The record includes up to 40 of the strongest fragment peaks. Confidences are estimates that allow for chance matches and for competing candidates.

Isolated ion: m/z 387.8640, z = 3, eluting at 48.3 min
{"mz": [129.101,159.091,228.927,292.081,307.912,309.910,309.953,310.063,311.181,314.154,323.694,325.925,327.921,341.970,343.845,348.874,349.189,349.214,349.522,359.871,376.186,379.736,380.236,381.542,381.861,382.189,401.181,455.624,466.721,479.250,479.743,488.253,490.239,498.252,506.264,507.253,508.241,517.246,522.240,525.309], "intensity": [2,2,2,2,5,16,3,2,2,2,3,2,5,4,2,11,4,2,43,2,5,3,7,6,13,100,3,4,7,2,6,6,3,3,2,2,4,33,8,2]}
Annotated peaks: W immonium 159.091; y4²⁺ 314.154; precursor-H2O³⁺ 381.861; precursor-NH3³⁺ 382.189; y7²⁺ 466.721; b8²⁺ 479.250; y3 490.239; y8-H2O²⁺ 508.241; y8²⁺ 517.246
Possible identities:
#1 KTFTGHREW - 99%
PTMs: none | Formula: C53H76N16O14 | From protein: Platelet-activating factor acetylhydrolase IB subunit beta (PAFAH1B1, P43034) | Species: Homo sapiens | Observed mass: 1160.570 Da | Residues whose order the peaks leave open: F3-G5, R7-E8

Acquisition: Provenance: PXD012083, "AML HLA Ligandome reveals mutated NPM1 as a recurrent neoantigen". Organism of origin: Homo sapiens. Digestion protocol: none (no protease). Fragmentation | CID.